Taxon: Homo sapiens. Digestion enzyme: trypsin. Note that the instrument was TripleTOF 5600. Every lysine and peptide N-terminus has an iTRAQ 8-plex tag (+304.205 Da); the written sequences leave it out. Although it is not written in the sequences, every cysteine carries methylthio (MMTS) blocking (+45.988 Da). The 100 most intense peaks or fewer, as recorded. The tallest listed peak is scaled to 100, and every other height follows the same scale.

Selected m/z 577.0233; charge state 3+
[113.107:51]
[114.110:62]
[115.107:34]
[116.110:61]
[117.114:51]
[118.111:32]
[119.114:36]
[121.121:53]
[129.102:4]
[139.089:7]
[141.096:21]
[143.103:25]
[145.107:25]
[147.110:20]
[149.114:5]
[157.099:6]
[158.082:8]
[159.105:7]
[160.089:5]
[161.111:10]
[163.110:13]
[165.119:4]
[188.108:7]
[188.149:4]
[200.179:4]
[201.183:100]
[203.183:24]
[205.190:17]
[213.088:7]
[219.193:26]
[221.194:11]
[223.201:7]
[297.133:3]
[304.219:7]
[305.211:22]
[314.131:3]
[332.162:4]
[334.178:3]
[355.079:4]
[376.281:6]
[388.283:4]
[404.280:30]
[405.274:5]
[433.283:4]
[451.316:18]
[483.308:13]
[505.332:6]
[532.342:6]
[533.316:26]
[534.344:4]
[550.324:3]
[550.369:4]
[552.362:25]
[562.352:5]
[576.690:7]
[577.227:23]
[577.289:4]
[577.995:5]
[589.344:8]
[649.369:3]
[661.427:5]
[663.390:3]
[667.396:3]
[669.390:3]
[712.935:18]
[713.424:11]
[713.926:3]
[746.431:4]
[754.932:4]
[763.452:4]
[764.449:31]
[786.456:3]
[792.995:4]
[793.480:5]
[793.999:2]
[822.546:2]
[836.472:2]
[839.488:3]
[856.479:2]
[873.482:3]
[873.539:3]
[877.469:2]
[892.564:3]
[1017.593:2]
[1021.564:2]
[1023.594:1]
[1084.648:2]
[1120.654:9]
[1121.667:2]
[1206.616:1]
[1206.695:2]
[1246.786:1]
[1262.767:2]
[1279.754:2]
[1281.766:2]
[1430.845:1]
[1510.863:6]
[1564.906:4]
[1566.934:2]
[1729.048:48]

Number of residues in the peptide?
Residue count: 7.

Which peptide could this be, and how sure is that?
{"VEKPDTK": "99%"}

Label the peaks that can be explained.
451.316 = y1 +K, 552.362 = y2 +T, 667.396 = y3 +D, 764.449 = y4 +P, 663.390 = y6^2+ +EK, 404.280 = b1 +V, 533.316 = b2 +E, 483.308 = b3^2+ +K, 589.344 = b5^2+ +PD, 534.344 = y2-18, 649.369 = y3-18, 746.431 = y4-18, 376.281 = a1, 505.332 = a2, 1729.048 = precursor, 314.131 = internal PDT, 305.211 = tag ion, 113.107 = tag reporter, 114.110 = tag reporter, 115.107 = tag reporter, 116.110 = tag reporter, 117.114 = tag reporter, 118.111 = tag reporter, 119.114 = tag reporter, 121.121 = tag reporter

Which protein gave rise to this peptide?
Large ribosomal subunit protein eL6 (RPL6, Q02878), residues 6 to 12.